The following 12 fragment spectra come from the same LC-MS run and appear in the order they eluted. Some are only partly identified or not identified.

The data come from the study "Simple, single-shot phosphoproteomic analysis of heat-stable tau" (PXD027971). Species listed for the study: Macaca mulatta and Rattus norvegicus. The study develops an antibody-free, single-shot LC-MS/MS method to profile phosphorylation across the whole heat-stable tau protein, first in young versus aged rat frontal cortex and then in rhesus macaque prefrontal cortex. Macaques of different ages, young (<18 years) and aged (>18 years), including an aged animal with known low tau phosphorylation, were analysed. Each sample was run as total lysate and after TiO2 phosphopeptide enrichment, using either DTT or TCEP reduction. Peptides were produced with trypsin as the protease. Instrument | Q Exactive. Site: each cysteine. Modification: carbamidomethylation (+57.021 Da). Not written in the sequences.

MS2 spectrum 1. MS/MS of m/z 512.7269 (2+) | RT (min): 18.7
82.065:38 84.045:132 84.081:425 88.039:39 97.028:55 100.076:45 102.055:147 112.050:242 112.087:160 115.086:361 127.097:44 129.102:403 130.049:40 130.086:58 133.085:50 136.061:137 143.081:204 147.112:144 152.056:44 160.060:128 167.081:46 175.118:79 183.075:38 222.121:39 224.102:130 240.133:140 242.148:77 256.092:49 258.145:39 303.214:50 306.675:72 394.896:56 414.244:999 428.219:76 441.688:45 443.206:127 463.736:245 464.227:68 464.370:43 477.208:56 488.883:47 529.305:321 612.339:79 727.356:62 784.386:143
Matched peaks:
y1+ +K	147.112
y2+ +R	303.214
y4+ +PE	529.305
y7++ +GDT[Phospho]	441.688
y8++ +A	477.208
b2+ +AA	143.081
y1-H2O+	129.102
y1-NH3+	130.086
y3-H2O+	414.244
y5-H3PO4+	612.339
y5-H3PO4++	306.675
y7-H3PO4+	784.386
y8-H3PO4++	428.219
a2+	115.086
prec-H3PO4++	463.736
imm(E-H2O)	84.045
imm(K-NH3)	84.081
imm(D)	88.039
imm(E)	102.055
imm(R-NH3)	112.087
Call: AAGDT[Phospho]PERK (95%)
Monoisotopic mass: 1023.4386 Da
Precursor error: +0.6 ppm
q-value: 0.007
Measured neutral mass: 1023.439 Da

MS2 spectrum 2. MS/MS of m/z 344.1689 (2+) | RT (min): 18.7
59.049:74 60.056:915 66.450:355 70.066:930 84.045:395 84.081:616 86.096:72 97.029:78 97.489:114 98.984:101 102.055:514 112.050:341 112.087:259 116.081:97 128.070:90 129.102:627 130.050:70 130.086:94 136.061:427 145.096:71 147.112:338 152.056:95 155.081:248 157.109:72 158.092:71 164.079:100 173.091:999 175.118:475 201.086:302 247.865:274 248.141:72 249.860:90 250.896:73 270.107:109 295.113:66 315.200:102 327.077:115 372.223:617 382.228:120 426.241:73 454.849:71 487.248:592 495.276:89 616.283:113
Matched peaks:
y1+ +K	147.112
y3+ +PA	315.200
y4+ +G	372.223
y5+ +D	487.248
y6+ +E	616.283
b2+ +AE	201.086
y1-H2O+	129.102
y1-NH3+	130.086
a2+	173.091
int. DGP	270.107
imm(P)	70.066
imm(E-H2O)	84.045
imm(K-NH3)	84.081
imm(E)	102.055
Call: AEDGPAK (90%)
Monoisotopic mass: 686.3235 Da
Precursor error: -0.4 ppm
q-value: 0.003
Protein: Neuromodulin (Gap43, P07936)
Position in protein: 147-153
Protein's organism: Rattus norvegicus
Measured neutral mass: 686.323 Da

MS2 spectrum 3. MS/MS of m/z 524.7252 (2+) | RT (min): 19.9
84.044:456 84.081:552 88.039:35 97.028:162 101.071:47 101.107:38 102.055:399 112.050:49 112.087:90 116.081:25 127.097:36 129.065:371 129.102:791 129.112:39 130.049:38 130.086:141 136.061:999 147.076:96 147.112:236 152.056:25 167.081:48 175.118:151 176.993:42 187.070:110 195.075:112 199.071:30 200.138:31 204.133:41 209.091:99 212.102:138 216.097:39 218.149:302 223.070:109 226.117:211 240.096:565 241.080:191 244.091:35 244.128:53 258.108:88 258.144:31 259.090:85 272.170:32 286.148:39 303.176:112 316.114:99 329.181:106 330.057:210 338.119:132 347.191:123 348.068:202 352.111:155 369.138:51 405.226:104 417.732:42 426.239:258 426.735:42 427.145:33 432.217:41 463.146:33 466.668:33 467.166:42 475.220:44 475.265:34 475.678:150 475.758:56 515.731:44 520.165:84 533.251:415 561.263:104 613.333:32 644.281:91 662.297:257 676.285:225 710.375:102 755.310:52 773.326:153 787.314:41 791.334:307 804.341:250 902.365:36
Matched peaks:
y1+ +K	147.112
y2+ +A	218.149
y3+ +E	347.191
y5+ +GE	533.251
y6+ +E	662.297
y7+ +E	791.334
b2+ +EQ	258.108
y1-H2O+	129.102
y1-NH3+	130.086
y2-H2O+	200.138
y3-H2O+	329.181
y6-H2O+	644.281
y7-H2O+	773.326
y8-NH3+	902.365
b2-H2O+	240.096
b2-NH3+	241.080
b3-H2O+	369.138
a1+	102.055
int. EEG	316.114
imm(E-H2O)	84.044
imm(K-NH3)	84.081
imm(Q)	101.071
imm(K)	101.107
Call: EQEEGEEAK (95%)
Monoisotopic mass: 1047.4356 Da
Precursor error: +0.2 ppm
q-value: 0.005
Protein: Gamma-synuclein (Sncg, Q63544)
Position in protein: 111-119
Protein's organism: Rattus norvegicus
Measured neutral mass: 1047.436 Da

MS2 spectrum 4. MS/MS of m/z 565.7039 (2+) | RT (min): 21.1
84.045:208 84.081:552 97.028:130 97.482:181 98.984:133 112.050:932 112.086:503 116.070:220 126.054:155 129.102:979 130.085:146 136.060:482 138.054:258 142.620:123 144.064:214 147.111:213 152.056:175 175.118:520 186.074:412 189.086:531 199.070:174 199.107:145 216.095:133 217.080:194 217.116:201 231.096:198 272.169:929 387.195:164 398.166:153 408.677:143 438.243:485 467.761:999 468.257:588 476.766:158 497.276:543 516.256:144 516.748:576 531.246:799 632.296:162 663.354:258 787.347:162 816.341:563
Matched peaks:
y1+ +R	175.118
y3+ +PD	387.195
y5+ +GS	531.246
y6+ +T	632.296
b2+ +DT	217.080
y8-H3PO4+	816.341
y8-H3PO4++	408.677
b2-H2O+	199.070
a2+	189.086
imm(R-NH3)	112.086
Call: DTDS[Phospho]TGSPDR (90%)
Monoisotopic mass: 1129.3925 Da
Precursor error: +0.7 ppm
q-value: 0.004
Measured neutral mass: 1129.393 Da

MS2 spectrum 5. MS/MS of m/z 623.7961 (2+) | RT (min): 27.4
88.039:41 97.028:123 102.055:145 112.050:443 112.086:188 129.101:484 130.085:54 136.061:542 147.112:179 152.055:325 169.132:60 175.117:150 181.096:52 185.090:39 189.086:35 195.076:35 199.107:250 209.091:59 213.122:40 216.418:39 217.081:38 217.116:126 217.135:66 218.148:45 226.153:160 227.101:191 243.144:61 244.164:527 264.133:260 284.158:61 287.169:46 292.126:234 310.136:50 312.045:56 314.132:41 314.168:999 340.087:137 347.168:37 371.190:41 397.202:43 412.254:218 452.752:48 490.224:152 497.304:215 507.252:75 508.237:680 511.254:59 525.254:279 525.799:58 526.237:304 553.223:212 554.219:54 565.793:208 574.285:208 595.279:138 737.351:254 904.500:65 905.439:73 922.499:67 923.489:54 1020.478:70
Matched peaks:
y1+ +K	147.112
y2+ +P	244.164
y4+ +PA	412.254
y9+	1020.478
b2+ +PE	227.101
y1-H2O+	129.101
y1-NH3+	130.085
y2-H2O+	226.153
y9-H3PO4+	922.499
b2-H2O+	209.091
b7-H3PO4+	737.351
b9-H3PO4+	905.439
a2+	199.107
imm(E)	102.055
imm(R-NH3)	112.086
Call: PEPSRST[Phospho]PAPK (35%); or PEPS[Phospho]RSTPAPK (30%); or PEPSRS[Phospho]TPAPK (15%); or other (20%)
Measured neutral mass: 1245.578 Da

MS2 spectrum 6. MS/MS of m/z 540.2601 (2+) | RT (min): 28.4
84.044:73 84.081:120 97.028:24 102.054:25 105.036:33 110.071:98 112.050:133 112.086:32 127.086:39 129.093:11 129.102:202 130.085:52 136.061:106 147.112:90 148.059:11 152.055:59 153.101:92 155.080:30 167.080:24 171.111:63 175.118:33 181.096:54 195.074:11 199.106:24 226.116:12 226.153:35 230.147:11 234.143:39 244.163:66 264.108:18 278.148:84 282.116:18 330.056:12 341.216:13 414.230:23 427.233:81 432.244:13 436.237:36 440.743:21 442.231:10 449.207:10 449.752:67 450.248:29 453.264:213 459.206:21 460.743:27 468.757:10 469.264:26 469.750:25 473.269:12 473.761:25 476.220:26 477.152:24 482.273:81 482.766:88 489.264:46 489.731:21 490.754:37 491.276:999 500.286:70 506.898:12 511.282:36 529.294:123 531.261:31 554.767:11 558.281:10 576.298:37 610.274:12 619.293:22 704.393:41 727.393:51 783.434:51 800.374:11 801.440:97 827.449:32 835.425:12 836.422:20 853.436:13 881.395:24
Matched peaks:
y1+ +K	147.112
y2+ +S	234.143
y5+ +PSA	489.264
y6+ +S	576.298
y7+ +K	704.393
y8+ +P	801.440
y9++ +P	449.752
y1-H2O+	129.102
y1-NH3+	130.085
y6-H2O+	558.281
y8-H2O+	783.434
y9-H2O++	440.743
b2-H3PO4+	181.096
b3-H3PO4+	278.148
b9-H3PO4+	835.425
imm(K-NH3)	84.081
Call: T[Phospho]PPKSPSASK (85%); or T[Phospho]PPKSPSSAK (10%)
Monoisotopic mass: 1078.5060 Da
Precursor error: -0.3 ppm
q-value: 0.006
Measured neutral mass: 1078.506 Da

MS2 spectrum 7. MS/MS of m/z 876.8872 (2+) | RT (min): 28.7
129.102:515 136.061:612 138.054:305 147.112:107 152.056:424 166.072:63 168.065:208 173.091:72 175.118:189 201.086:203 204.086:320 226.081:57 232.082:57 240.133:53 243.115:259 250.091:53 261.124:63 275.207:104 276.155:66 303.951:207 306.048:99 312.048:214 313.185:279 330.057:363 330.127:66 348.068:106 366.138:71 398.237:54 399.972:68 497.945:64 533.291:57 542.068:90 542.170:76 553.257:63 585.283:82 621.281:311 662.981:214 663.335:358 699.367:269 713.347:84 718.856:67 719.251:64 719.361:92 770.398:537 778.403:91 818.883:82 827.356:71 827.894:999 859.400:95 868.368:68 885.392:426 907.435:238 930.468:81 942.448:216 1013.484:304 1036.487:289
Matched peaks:
y1+ +K	147.112
y2+ +K	275.207
y4+ +EE	533.291
b2+ +AE	201.086
b3+ +E	330.127
b7+	713.347
b9+ +GD	885.392
y1-H2O+	129.102
y6-H3PO4+	699.367
y7-H3PO4+	770.398
y9-H3PO4+	942.448
y10-H3PO4+	1013.484
y13-H3PO4++	663.335
a2+	173.091
prec-H3PO4++	827.894
int. PSK	313.185
Call: AEEPSKAGDAPS[Phospho]EEKK (99%)
Monoisotopic mass: 1751.7615 Da
Precursor error: -0.9 ppm
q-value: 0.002
Protein: Neuromodulin (Gap43, P07936)
Position in protein: 99-114
Protein's organism: Rattus norvegicus
Measured neutral mass: 1751.760 Da

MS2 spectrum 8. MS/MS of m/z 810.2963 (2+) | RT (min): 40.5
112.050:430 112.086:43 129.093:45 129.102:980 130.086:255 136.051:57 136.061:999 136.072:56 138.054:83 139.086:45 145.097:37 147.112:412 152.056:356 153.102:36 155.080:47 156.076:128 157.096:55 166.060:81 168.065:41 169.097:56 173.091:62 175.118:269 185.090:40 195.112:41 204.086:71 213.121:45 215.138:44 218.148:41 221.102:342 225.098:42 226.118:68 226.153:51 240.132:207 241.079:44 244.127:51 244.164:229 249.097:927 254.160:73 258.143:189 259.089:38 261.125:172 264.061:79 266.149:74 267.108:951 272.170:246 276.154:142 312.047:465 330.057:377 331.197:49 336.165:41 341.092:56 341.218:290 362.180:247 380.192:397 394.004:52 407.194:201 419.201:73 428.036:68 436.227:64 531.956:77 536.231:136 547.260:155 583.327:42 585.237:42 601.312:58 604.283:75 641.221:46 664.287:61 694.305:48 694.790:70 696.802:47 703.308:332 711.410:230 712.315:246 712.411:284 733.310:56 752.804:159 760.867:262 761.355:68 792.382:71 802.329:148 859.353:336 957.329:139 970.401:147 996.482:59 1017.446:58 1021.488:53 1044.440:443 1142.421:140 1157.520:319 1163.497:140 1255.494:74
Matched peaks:
y1+ +K	147.112
y2+ +E	276.154
y3+ +M	407.194
y4+ +E	536.231
b2+ +EH	267.108
b3+ +L	380.192
y1-H2O+	129.102
y1-NH3+	130.086
y2-H2O+	258.143
y6-H3PO4+	733.310
y8-H3PO4+	957.329
y10-H3PO4+	1142.421
y11-H3PO4+	1255.494
b2-H2O+	249.097
b3-H2O+	362.180
b4-H2O+	419.201
b5-H2O+	547.260
b6-H2O+	604.283
int. HLGQ	436.227
Call: EHLGQGS[Phospho]S[Phospho]QEMEK (99%)
Monoisotopic mass: 1618.5736 Da
Precursor error: +2.8 ppm
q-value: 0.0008
Protein: Secretogranin-2 (Scg2, P10362)
Position in protein: 551-563
Protein's organism: Rattus norvegicus
Measured neutral mass: 1618.578 Da

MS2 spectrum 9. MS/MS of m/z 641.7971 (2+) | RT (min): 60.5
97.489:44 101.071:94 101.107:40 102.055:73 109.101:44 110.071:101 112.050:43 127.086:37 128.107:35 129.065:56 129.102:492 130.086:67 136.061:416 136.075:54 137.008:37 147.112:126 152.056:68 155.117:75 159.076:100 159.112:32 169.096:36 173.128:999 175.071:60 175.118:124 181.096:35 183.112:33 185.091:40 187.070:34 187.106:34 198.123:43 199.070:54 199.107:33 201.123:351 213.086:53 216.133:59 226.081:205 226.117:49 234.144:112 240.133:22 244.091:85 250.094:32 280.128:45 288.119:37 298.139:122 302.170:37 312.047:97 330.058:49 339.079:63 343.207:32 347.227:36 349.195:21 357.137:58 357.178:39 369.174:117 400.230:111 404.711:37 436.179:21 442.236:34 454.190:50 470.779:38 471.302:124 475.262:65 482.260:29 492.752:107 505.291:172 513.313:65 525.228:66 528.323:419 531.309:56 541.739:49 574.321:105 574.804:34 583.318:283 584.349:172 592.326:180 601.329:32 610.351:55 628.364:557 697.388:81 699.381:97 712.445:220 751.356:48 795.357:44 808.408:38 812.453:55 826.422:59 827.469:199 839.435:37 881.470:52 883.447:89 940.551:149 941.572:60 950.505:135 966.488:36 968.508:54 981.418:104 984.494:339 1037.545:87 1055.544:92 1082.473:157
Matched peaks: nothing assigned
Call: unassigned
Measured neutral mass: 1281.580 Da

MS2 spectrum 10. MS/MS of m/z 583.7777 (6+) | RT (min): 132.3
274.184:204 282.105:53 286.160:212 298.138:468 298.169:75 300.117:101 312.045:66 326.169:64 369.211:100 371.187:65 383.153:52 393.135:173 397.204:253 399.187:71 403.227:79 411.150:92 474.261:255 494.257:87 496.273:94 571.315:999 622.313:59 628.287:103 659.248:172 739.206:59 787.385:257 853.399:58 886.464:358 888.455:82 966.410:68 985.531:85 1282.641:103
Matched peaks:
y2+ +VR	274.184
y3+ +E	403.227
y4+ +A	474.261
y5+ +P	571.315
y5++	286.160
y7+ +SE	787.385
y8+ +V	886.464
y9+ +V	985.531
y12+ +PEA	1282.641
b6-H3PO4+	659.248
b6-H2O+	739.206
int. PSD-H2O	282.105
int. PEA	298.138
int. PSD	300.117
int. PDI	326.169
int. AIPS	369.211
int. DIPA	397.204
int. PDIPA	494.257
int. PEAVV	496.273
int. PQPEAV	622.313
int. PSDVTQ	628.287
Call: EESTET[Phospho]PDIPAIPSDVTQPQPEAVVSEPAEVR (35%); or EES[Phospho]TETPDIPAIPSDVTQPQPEAVVSEPAEVR (30%); or EEST[Phospho]ETPDIPAIPSDVTQPQPEAVVSEPAEVR (15%); or other (20%)
Protein: Microtubule-associated protein 2 (Map2, P15146)
Position in protein: 1209-1240
Protein's organism: Rattus norvegicus
Measured neutral mass: 3496.623 Da

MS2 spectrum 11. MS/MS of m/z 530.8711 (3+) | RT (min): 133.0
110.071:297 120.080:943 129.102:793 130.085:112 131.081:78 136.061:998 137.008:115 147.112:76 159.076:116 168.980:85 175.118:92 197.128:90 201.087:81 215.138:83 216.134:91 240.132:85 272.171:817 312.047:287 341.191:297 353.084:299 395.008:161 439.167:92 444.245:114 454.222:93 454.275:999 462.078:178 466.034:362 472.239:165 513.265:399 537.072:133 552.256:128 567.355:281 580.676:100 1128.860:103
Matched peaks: nothing assigned
Call: no reliable match
Measured neutral mass: 1589.591 Da

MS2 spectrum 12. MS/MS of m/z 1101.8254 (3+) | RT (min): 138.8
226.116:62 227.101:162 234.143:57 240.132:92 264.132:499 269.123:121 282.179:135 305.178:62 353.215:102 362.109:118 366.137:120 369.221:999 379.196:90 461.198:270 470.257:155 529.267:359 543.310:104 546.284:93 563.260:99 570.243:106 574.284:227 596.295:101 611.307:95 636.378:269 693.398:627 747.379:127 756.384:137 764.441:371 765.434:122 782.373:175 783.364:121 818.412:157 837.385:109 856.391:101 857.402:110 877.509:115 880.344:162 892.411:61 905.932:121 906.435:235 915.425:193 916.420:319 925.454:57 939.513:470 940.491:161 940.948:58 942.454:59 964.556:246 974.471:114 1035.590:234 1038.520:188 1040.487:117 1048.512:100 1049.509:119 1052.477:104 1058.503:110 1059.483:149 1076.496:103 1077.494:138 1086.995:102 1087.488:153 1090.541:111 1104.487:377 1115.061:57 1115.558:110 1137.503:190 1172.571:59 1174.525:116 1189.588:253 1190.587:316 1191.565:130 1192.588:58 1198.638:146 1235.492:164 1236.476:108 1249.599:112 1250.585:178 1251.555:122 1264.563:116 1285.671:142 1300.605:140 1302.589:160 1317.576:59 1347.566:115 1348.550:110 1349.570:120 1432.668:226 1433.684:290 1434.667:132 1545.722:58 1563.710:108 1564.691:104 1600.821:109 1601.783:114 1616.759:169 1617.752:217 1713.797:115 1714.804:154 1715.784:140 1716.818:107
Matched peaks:
y3+ +PPR	369.221
y6+ +PAV	636.378
y7+ +G	693.398
y8+ +A	764.441
y9+ +L	877.509
y10+ +S	964.556
y11+ +A	1035.590
y12+ +Y	1198.638
y13+ +S	1285.671
y16+ +PAF	1600.821
int. AGP	226.116
Call: ETSS[Phospho]PAS[Phospho]PQNLQSDTPAFSYASLAGPAVPPR (35%); or ETSS[Phospho]PASPQNLQSDT[Phospho]PAFSYASLAGPAVPPR (10%); or ETS[Phospho]SPAS[Phospho]PQNLQSDTPAFSYASLAGPAVPPR (10%); or ETS[Phospho]S[Phospho]PASPQNLQSDTPAFSYASLAGPAVPPR (5%); or other (40%)
Measured neutral mass: 3302.454 Da